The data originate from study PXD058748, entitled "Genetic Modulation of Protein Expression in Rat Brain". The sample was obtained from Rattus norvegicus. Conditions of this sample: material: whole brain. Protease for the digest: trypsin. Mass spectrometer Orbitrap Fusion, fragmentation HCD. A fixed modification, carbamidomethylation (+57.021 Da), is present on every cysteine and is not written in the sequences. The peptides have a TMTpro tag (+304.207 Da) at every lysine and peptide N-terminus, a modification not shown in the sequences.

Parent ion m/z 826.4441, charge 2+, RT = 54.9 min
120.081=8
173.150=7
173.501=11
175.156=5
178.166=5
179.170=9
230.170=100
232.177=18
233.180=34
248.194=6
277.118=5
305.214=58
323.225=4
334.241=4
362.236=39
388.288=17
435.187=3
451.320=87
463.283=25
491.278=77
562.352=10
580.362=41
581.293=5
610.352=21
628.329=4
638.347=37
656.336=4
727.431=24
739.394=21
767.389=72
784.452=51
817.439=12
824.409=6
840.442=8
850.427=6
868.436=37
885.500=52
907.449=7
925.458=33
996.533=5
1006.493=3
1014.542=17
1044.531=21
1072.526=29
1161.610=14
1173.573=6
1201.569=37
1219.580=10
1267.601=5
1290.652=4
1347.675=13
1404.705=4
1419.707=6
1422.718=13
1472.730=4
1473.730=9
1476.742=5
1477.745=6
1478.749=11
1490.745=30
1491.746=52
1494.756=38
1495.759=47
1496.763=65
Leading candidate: GEFETGFEK (almost certain)
Modified residues: only the fixed ones; Elemental formula: C63[13C]14H116N12[15N]4O23; Explained intensity: 61%
Fragment assignments:
* 120.081 = imm(F)
* 277.118 = int. EF
* 305.214 = cleaved tag
* 334.241 = a_1
* 362.236 = b_1
* 435.187 = int. FETG
* 451.320 = y_1
* 463.283 = a_2
* 491.278 = b_2
* 562.352 = y_2-H2O
* 580.362 = y_2
* 610.352 = a_3
* 638.347 = b_3
* 727.431 = y_3
* 739.394 = a_4
* 767.389 = b_4
* 784.452 = y_4
* 817.439 = prec-H2O++
* 840.442 = a_5
* 850.427 = b_5-H2O
* 868.436 = b_5
* 885.500 = y_5
* 907.449 = b_6-H2O
* 925.458 = b_6
* 996.533 = y_6-H2O
* 1014.542 = y_6
* 1044.531 = a_7
* 1072.526 = b_7
* 1161.610 = y_7
* 1173.573 = a_8
* 1201.569 = b_8
* 1290.652 = y_8